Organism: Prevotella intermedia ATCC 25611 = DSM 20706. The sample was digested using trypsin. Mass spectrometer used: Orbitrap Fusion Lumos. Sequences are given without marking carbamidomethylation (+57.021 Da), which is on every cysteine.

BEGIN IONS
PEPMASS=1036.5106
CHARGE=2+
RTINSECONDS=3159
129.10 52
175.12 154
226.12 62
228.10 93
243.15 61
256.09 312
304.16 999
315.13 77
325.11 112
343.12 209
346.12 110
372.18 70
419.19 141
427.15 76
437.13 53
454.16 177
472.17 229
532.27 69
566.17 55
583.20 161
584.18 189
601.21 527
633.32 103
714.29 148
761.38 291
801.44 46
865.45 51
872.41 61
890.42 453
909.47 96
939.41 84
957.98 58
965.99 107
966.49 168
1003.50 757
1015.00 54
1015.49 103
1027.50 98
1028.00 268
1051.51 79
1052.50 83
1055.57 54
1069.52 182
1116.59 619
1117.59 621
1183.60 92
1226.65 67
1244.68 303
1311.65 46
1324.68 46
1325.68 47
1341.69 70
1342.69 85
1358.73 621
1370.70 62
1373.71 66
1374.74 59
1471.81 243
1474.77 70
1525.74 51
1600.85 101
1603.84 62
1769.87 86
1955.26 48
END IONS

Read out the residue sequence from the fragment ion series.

The neutral mass of the precursor (m/z 1036.5106, 2+) is 2071.007 Da.

Start at 19.018 (water plus a proton) and follow the y series from the C-terminus:
y1 175.12: +156.10 = R
y2 304.16: +129.04 = E
y3 419.19: +115.03 = D
y4 532.27: +113.08 = L/I
y5 633.32: +101.05 = T
y6 761.38: +128.06 = Q
y7 890.42: +129.04 = E
y8 1003.50: +113.08 = L/I
y9 1116.59: +113.09 = L/I
y10 1244.68: +128.09 = K
y11 1358.73: +114.05 = N
y12 1471.81: +113.08 = L/I
y13 1600.85: +129.04 = E
From the final y ion to the whole peptide (MH+): 471.16 = a stretch of undetermined residues

b series | from N-terminus | start H+ (1.007):
b 256.09: +255.08 = a stretch of undetermined residues
b 343.12: +87.03 = S
b 472.17: +129.05 = E
b 601.21: +129.04 = E
b 714.29: +113.08 = L/I
b 1069.52: +355.23 = a stretch of undetermined residues
b 1311.65: +242.13 = a gap (could be E + L/I, or K + N, in either order)

Sequence with mass gaps: (255.08 Da)SEELNKLLEQTLDER. Read L as L or I.

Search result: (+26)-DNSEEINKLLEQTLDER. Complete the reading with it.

255.08 Da is (+26)-DN, whose residues add up to 255.086.
Calculated mass 2071.007 Da; observed 2071.007 Da.

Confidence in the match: 85%
Fragment annotation:
y1 175.12
a2 228.10
internal-NK 243.15
b2 256.09
y2 304.16
a3 315.13
b3-18 325.11
b3 343.12
internal-SEE 346.12
internal-EEI 372.18
y3 419.19
b4-18 454.16
b4 472.17
y4 532.27
b5-18 583.20
b5-17 584.18
b5 601.21
y5 633.32
b6 714.29
y6 761.38
y14(2+) 865.45
y7-18 872.41
y7 890.42
b8-17 939.41
y16(2+) 965.99
y16(2+) iso1 966.49
y8 1003.50
precursor-18(2+) 1027.50
precursor-17(2+) 1028.00
b9-18 1051.51
b9-17 1052.50
b9 1069.52
y9 1116.59
y9 iso1 1117.59
y10 1244.68
b11 1311.65
y11-17 1341.69
y11-17 iso1 1342.69
y11 1358.73
y12 1471.81
y13 1600.85